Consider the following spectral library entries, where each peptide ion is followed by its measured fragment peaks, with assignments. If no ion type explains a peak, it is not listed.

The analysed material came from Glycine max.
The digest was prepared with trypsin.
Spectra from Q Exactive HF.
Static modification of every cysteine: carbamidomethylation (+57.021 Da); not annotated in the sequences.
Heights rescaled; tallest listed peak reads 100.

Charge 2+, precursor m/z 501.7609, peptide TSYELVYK
72.082, 65 imm(V); 74.061, 93 a1; 84.045, 26 imm(E-H2O);
84.081, 23 imm(K-NH3); 86.097, 81 imm(L/I); 102.055, 15 imm(E);
129.102, 36 y1-H2O; 130.086, 20 y1-NH3; 136.076, 100 imm(Y);
147.113, 46 y1; 161.092, 89 a2; 189.087, 32 b2;
215.139, 26 int(EL-CO); 223.107, 23 int(SY-CO); 243.133, 11 int(EL);
251.102, 9 int(SY); 265.118, 12 int(YE-CO); 292.168, 8 y2-H2O;
293.113, 34 int(YE); 310.175, 63 y2; 342.203, 8 int(ELV);
380.145, 14 int(SYE); 406.197, 23 int(YEL); 409.243, 17 y3;
493.230, 10 int(SYEL); 522.329, 15 y4; 651.372, 16 y5;
675.328, 15 b6-H2O; 814.432, 17 y6; 901.463, 8 y7
Match probability: 99%

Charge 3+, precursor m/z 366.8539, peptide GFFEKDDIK
84.045, 3 imm(E-H2O); 84.081, 17 imm(K-NH3); 86.097, 19 imm(L/I);
101.108, 1 imm(K); 102.055, 2 imm(E); 120.081, 100 imm(F);
129.102, 24 y1-H2O; 130.086, 10 y1-NH3; 147.113, 18 y1;
177.102, 38 a2; 205.098, 3 b2; 240.134, 3 int(EK-H2O);
242.186, 1 y2-H2O; 244.129, 1 int(KD); 249.123, 8 int(FE-CO);
258.146, 1 int(EK); 260.197, 13 y2; 277.118, 2 int(FE);
359.156, 5 int(KDD); 375.224, 3 y3; 472.242, 1 y4-H2O;
488.199, 2 int(EKDD); 490.251, 3 y4; 520.241, 1 int(FEKD);
618.345, 4 y5; 747.388, 3 y6
Match probability: 99%